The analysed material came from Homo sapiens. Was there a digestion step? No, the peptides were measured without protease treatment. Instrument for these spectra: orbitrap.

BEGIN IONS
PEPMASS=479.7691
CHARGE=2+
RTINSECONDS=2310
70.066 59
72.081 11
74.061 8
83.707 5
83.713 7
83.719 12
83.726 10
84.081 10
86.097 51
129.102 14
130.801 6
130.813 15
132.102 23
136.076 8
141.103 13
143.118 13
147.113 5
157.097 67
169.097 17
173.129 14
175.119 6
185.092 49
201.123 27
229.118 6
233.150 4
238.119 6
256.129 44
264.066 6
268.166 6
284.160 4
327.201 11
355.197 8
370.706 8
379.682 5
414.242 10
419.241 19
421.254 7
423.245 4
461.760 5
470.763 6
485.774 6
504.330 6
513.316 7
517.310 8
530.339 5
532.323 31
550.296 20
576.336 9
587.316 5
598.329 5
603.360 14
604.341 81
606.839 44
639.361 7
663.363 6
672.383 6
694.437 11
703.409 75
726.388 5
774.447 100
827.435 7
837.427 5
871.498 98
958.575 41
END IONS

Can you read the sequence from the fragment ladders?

The uncharged mass of the precursor at m/z 479.7691 (2+) is 957.524 Da.

y ladder (C-terminus first), start = water + proton (19.018):
y1 132.102: +113.084 = L/I
y? 517.310: +385.208 = a gap, left open
y? 604.341: +87.031 = S
y? 703.409: +99.068 = V
y? 774.447: +71.038 = A
y? 871.498: +97.051 = P
Last y -> MH+ (whole peptide): 87.03 = S

Starting from a proton (1.007), the b series reads from the N-terminus:
b2 185.092: +184.085 = possibly P + S
b3 256.129: +71.037 = A
b4 355.197: +99.068 = V
b6 598.329: +243.132 = possibly D + K, or R + S
b8 827.435: +229.106 = possibly Q + T
Whole peptide (MH+, less water) minus the last b ion: 113.09 = L/I

Across the two ladders, b 598.329 to the complement of y 517.310: 156.10 = R

That gives SPAVSR<229.106>L; these steps do not settle the rest. Leu and Ile weigh the same, so both are written L.

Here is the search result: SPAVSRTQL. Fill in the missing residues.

229.106: TQ, 229.106 by calculation
The whole peptide comes to 957.524 Da, against 957.524 measured.

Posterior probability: 0.95
Marked peaks: [(132.102, "y1 +L"), (517.310, "y4 +RTQ"), (604.341, "y5 +S"), (703.409, "y6 +V"), (774.447, "y7 +A"), (871.498, "y8 +P"), (185.092, "b2 +SP"), (256.129, "b3 +A"), (355.197, "b4 +V"), (598.329, "b6 +SR"), (827.435, "b8 +TQ"), (587.316, "y5-NH3"), (238.119, "b3-H2O"), (157.097, "a2"), (327.201, "a4"), (470.763, "precursor-H2O²⁺"), (141.103, "PA-CO internal"), (169.097, "PA internal"), (268.166, "PAV internal"), (70.066, "Imm-P"), (72.081, "Imm-V"), (74.061, "Imm-T"), (86.097, "Imm-L/I")]